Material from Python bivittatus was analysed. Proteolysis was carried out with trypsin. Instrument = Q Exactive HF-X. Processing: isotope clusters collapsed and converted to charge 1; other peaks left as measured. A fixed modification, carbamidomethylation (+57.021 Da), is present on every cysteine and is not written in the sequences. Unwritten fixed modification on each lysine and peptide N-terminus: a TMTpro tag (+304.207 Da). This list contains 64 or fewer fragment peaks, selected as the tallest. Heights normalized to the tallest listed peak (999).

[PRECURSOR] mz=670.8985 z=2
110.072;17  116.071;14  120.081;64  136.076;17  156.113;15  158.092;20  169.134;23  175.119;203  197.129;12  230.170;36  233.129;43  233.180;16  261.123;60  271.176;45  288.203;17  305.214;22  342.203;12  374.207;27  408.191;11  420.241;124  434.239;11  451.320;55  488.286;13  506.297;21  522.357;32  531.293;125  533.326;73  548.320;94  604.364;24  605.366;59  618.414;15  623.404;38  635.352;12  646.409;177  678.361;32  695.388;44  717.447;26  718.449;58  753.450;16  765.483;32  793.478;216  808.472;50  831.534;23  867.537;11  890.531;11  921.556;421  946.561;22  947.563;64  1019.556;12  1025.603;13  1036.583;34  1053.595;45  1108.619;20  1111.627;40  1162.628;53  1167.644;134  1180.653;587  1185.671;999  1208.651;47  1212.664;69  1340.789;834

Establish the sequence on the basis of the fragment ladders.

Given a precursor m/z of 670.8985 and a charge of 2+, the neutral mass equals 1339.782 Da.

y series read C-terminus first; origin at water plus a proton (19.018):
y1 175.119: +156.101 = R
y2 288.203: +113.084 = L/I
y4 548.320: +260.117 = a gap, perhaps L/I + M(+15.99), or P + Y
y5 695.388: +147.068 = F
y6 808.472: +113.084 = L/I
y7 921.556: +113.084 = L/I
MH+ minus the last y ion: 419.23 = D with the terminal +304.21

The b series goes from the N-terminus, and its starting value is a proton (1.007):
b1 420.241: +419.234 = D with the terminal +304.21
b2 533.326: +113.085 = L/I
b3 646.409: +113.083 = L/I
b4 793.478: +147.069 = F
b5 890.531: +97.053 = P
b6 1053.595: +163.064 = Y
Going from the last b ion to the whole peptide (MH+ minus water): 269.18 = a gap, perhaps L/I + R

Record: peptide DILFPYIR, matched; mass 1339.782 Da, calculated. The steps do not tell L from I, so the letters chosen there are not shown by the ladders.

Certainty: very high
Peak labels:
1340.79 → precursor
921.56 → y7
793.48 → b4
175.12 → y1
646.41 → b3
531.29 → y4-NH3
420.24 → b1
548.32 → y4
533.33 → b2
120.08 → immonium F
808.47 → y6
271.18 → y2-NH3
1053.60 → b6
695.39 → y5
765.48 → a4
678.36 → y5-NH3
374.21 → int PYI
305.21 → cleaved tag
158.09 → y1-NH3
288.20 → y2
136.08 → immonium Y
618.41 → a3
1025.60 → a6
890.53 → b5
434.24 → y3-NH3
408.19 → int FPY